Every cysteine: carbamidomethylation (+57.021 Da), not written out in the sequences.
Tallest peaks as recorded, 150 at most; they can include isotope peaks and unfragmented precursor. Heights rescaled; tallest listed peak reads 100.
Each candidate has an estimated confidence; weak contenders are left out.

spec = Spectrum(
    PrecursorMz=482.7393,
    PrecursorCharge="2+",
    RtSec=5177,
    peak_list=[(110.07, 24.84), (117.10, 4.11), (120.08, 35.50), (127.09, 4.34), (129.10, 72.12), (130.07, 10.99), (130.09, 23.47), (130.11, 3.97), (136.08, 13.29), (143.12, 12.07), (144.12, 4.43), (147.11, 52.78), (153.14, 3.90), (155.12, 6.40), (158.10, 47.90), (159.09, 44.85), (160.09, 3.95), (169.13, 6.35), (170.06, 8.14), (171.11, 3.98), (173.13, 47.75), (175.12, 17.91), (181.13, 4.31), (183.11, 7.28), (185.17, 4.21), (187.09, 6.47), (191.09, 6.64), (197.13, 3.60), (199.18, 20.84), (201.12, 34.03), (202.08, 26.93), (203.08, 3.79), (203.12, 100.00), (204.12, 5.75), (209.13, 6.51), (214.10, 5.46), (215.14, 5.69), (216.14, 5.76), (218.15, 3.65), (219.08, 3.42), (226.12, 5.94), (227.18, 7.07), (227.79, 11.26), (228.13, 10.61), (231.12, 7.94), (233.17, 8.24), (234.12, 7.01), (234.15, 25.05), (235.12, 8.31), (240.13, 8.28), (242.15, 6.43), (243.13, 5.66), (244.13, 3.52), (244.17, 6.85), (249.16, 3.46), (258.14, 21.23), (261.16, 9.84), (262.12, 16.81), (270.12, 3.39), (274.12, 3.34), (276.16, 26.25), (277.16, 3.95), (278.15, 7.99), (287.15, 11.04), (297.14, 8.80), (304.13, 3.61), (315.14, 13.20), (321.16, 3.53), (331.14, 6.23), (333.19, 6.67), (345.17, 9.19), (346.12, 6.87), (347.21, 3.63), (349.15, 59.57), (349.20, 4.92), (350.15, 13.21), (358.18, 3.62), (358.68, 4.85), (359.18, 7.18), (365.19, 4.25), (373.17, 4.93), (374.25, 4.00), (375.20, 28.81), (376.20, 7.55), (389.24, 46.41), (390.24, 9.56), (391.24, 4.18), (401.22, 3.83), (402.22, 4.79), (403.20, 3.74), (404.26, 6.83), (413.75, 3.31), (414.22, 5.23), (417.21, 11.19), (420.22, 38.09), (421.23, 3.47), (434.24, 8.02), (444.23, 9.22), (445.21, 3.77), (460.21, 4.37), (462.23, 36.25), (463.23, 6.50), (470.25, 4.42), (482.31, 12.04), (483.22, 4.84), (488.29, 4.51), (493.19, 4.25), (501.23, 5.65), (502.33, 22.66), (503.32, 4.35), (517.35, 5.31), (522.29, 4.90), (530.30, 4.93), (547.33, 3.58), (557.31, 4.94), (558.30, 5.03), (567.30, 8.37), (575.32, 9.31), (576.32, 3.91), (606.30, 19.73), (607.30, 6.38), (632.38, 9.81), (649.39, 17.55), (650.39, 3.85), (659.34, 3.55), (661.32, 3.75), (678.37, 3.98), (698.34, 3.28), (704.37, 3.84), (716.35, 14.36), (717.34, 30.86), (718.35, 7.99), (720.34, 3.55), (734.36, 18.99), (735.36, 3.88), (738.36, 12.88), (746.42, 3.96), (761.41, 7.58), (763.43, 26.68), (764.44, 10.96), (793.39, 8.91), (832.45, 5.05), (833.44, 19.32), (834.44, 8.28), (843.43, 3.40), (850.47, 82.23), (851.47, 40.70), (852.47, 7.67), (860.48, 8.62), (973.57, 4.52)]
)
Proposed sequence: MVQWWSK, probability 0.99
Mods: none; Formula: C46H65N11O10S; Precursor mass error: +0.4 ppm; Explained intensity: 30%; Bond coverage: 6 of 6; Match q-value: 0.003; Species: Mus musculus; Observed mass: 963.464 Da; Termini: one end was not made by the enzyme; Order not shown by the fragments: none
Interpreted peaks: 129.10 = y1-H2O+, 130.09 = y1-NH3+, 130.11 = y1-H2O+ iso1, 147.11 = y1+, 159.09 = immonium W, 160.09 = immonium W iso1, 203.12 = a2+, 204.12 = a2+ iso1, 216.14 = y2-H2O+, 231.12 = b2+, 234.15 = y2+, 358.68 = y5-H2O++, 359.18 = b3+, 402.22 = y3-H2O+, 403.20 = y3-NH3+, 414.22 = int VQW, 417.21 = y6++, 420.22 = y3+, 421.23 = y3+ iso1, 501.23 = int QWW, 606.30 = y4+, 607.30 = y4+ iso1, 716.35 = y5-H2O+, 717.34 = y5-NH3+, 718.35 = y5-NH3+ iso1, 734.36 = y5+, 735.36 = y5+ iso1, 833.44 = y6+, 834.44 = y6+ iso1

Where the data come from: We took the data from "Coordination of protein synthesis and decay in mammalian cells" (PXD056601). Organism of origin: Mus musculus. Proteins were cut into peptides with trypsin. Which instrument and fragmentation? Orbitrap Exploris 480 and HCD.